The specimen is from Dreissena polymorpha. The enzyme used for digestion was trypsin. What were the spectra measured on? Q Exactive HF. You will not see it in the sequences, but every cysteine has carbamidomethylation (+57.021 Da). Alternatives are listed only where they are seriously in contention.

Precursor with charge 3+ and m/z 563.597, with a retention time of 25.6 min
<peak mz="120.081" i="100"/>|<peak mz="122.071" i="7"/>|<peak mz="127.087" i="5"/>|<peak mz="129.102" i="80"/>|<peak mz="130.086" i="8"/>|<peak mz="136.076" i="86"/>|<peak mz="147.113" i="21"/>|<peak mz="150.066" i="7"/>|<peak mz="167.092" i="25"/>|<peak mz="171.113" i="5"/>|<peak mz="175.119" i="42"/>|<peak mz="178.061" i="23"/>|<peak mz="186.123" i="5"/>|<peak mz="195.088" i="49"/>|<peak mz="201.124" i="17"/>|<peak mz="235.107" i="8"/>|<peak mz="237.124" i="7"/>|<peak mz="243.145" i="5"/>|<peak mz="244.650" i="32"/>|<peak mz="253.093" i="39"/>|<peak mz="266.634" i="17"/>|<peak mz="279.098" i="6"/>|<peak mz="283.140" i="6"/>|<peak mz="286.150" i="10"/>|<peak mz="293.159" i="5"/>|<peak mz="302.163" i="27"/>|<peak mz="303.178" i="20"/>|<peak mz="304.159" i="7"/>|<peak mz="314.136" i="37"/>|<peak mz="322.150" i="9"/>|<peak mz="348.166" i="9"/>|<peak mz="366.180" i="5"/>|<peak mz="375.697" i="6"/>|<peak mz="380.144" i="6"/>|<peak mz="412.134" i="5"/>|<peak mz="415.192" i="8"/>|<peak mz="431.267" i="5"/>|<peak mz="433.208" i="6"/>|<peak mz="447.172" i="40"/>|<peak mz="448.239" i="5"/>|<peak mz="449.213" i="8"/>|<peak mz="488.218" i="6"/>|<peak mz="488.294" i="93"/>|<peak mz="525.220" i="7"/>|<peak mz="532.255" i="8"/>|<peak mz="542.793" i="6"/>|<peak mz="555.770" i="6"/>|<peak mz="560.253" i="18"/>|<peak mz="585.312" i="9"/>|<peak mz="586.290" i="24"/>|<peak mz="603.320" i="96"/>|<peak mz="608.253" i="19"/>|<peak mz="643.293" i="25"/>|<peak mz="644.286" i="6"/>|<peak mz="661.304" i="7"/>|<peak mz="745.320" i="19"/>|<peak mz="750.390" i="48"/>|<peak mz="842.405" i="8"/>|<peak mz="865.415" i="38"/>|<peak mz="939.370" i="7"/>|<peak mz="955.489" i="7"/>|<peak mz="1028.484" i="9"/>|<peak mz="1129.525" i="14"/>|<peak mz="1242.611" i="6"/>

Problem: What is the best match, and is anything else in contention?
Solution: GHHDITYDFDGKQR 99%

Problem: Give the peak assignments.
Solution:
120.08 → immonium F
603.32 → y5
488.29 → y4
136.08 → immonium Y
195.09 → b2
750.39 → y6
175.12 → y1
447.17 → b4
253.09 → HD internal
865.42 → y7
314.14 → b3-H2O
244.65 → y4++
302.16 → y5++
167.09 → a2
643.29 → b6-H2O
586.29 → y5-NH3
303.18 → y2
560.25 → b5
1129.53 → y9
286.15 → y2-NH3
585.31 → y5-H2O
322.15 → b6-H2O++
1028.48 → y8
661.30 → b6
375.70 → y6++
1242.61 → y10
279.10 → YD internal
380.14 → TYD internal
433.21 → y7++
293.16 → y5-H2O++
186.12 → GK internal

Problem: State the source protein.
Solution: Vitellogenin domain-containing protein (DPMN_192633, A0A9D4BFA6), residues 1299 to 1312.

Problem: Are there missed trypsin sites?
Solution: Yes, 1; the enzyme did not cut after K12.

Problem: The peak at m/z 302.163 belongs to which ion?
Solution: The peak at m/z 302.163 is y5++: the last 5 residues (DGKQR), charge 2+.

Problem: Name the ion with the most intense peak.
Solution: That peak, m/z 120.081, is immonium F: the immonium ion of phenylalanine.